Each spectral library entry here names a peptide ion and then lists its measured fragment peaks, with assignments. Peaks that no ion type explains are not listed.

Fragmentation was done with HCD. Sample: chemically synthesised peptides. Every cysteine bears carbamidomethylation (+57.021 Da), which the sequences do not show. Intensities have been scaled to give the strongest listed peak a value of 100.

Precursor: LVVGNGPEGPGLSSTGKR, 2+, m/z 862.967
175.118 65 y1
185.165 39 a2
213.159 67 b2
355.200 24 int. PGLS
593.312 51 y12^2+
621.826 42 y13^2+
635.348 23 y6
670.326 23 y14-NH3^2+
678.838 22 y14^2+
698.845 21 y15-NH3^2+
707.352 48 y15^2+
748.386 35 b8-H2O
756.891 89 y16^2+
902.505 64 y9
959.525 100 y10
1185.619 72 y12
1242.643 44 y13
1356.690 28 y14
1413.724 33 y15
Match confidence: 99%

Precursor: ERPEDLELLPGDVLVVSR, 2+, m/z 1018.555
175.119 8 y1
199.107 2 int. PE-CO
227.102 4 int. PE
262.150 2 y2
269.124 13 b2-NH3
270.107 2 int. PGD
286.151 12 b2
342.129 14 int. PED
361.220 2 y3
369.177 3 int. PGDV
455.215 3 int. PEDL
482.261 3 int. PGDVL
512.246 6 b4
584.260 2 int. PEDLE
609.268 3 b5-H2O
627.273 32 b5
672.440 29 y6
682.841 2 b12^2+
697.341 2 int. PEDLEL
740.356 2 b6
788.915 2 b14^2+
869.408 7 b7
875.986 2 y16^2+
924.510 2 y9-NH3
941.540 24 y9
945.021 2 y17-H2O^2+
954.034 28 y17^2+
965.456 2 b8-NH3
982.490 4 b8
1009.549 100 precursor-H2O^2+
1054.632 7 y10
1077.551 2 b9-H2O
1078.541 2 b9-NH3
1095.569 14 b9
1167.708 10 y11
1296.747 5 y12
1364.670 19 b12
1409.835 27 y13
1463.735 2 b13
1524.859 3 y14
1750.972 13 y16
1861.990 2 b17
Match confidence: 99%

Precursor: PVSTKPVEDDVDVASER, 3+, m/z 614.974
169.134 45 a2
175.119 4 y1
187.108 3 int. VS
197.128 31 b2
215.103 2 int. DV
284.160 4 b3
299.172 2 int. STK-H2O
317.181 3 int. STK
391.194 10 y3
419.736 3 b8^2+
462.230 36 y4
477.250 7 b9^2+
513.307 6 b5
525.757 4 b10-H2O^2+
534.764 27 b10^2+
561.299 26 y5
575.292 3 b11-H2O^2+
584.300 9 b11^2+
608.968 11 precursor-H2O^3+
609.306 15 precursor-H2O^3+ 13C
632.805 3 b12-H2O^2+
641.812 29 b12^2+
665.810 9 y12^2+
676.326 59 y6
691.344 3 b13^2+
729.855 7 y13^2+
758.373 8 y7-NH3
775.394 10 y7
780.382 5 y14^2+
823.897 100 y15^2+
838.463 3 b8
873.430 28 y16^2+
890.426 7 y8
1005.445 8 y9
1068.519 9 b10
1134.479 4 y10
1282.612 4 b12
1330.614 13 y12
Match confidence: 99%

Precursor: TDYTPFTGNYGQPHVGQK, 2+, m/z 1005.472
129.101 7 y1-H2O
136.076 57 imm Y
147.112 8 y1
189.086 6 a2
217.081 29 b2
217.133 15 int. PF-CO
235.118 9 int. PH
237.123 10 int. YT-CO
245.128 16 int. PF
265.118 18 int. YT
328.163 8 int. TPF-H2O
332.194 28 y3
346.176 18 int. TPF
362.135 8 b3-H2O
380.143 29 b3
403.196 5 int. PFTG
431.260 20 y4
463.183 11 b4-H2O
481.192 20 b4
517.241 9 int. PFTGN
519.267 7 int. PHVGQ
568.318 9 y5
648.355 6 y6-NH3
665.373 100 y6
680.299 9 int. PFTGNY
756.381 14 y14-H2O^2+
756.873 18 y14-NH3^2+
765.379 40 y14^2+
765.878 52 y14^2+ 13C
815.896 7 y15^2+
816.400 9 y15^2+ 13C
850.453 31 y8
996.479 11 precursor-H2O^2+
996.967 7 precursor-NH3^2+
1013.507 22 y9
1127.567 10 y10
1167.547 5 y11-NH3
1184.577 32 y11
1268.616 7 y12-NH3
1285.630 26 y12
1432.709 9 y13
1512.724 9 y14-NH3
1529.751 55 y14
Match confidence: 99%

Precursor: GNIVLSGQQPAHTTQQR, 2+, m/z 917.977
285.156 43 b3
384.225 27 b4
497.308 9 b5
532.284 12 y4
626.314 8 y11^2+
626.814 9 y11^2+ 13C
633.329 18 y5
669.831 21 y12^2+
726.372 29 y13^2+
770.394 23 y6
775.901 21 y14^2+
832.443 14 y15^2+
897.479 15 b9
908.982 49 precursor-H2O^2+
909.466 62 precursor-NH3^2+
938.479 100 y8
1202.619 9 b12
1251.619 22 y11
1338.658 43 y12
1451.734 37 y13
Match confidence: 99%